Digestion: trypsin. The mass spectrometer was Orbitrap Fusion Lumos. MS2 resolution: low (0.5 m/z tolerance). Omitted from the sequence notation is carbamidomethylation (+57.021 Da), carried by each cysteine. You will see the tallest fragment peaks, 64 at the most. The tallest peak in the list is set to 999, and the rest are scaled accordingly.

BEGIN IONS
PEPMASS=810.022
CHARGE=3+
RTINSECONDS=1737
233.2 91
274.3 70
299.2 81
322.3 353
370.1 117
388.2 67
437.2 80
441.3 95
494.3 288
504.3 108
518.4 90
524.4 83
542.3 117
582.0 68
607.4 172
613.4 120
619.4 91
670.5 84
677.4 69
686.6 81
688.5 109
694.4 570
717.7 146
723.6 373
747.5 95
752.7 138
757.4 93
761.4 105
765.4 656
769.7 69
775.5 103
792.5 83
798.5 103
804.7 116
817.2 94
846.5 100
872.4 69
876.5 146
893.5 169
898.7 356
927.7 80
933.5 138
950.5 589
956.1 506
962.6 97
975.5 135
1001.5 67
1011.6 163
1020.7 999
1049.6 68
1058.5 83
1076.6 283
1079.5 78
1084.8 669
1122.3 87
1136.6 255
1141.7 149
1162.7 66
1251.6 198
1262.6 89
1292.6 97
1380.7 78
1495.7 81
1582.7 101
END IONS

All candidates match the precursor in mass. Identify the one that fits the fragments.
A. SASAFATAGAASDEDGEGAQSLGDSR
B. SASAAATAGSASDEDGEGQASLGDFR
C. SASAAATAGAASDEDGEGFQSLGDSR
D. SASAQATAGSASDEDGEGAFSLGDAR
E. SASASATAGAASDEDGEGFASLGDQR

(B)
A count of matched b and y ions gives 3 for A, 21 for B, 4 for C, 5 for D and 12 for E.

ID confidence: 99%
Peak annotations: 322.3 y(2), 437.2 y(3), 494.3 y(4), 607.4 y(5), 694.4 y(6), 765.4 y(7), 893.5 y(8), 950.5 y(9), 1079.5 y(10), 1136.6 y(11), 1251.6 y(12), 1380.7 y(13), 1495.7 y(14), 1582.7 y(15), 1020.7 y(21)++, 388.2 b(5), 688.5 b(9), 775.5 b(10), 846.5 b(11), 933.5 b(12), 1292.6 b(15), 677.4 y(6)-NH3, 876.5 y(8)-NH3, 299.2 b(4)-H2O, 441.3 b(6)-H2O, 542.3 b(7)-H2O, 613.4 b(8)-H2O, 757.4 b(10)-H2O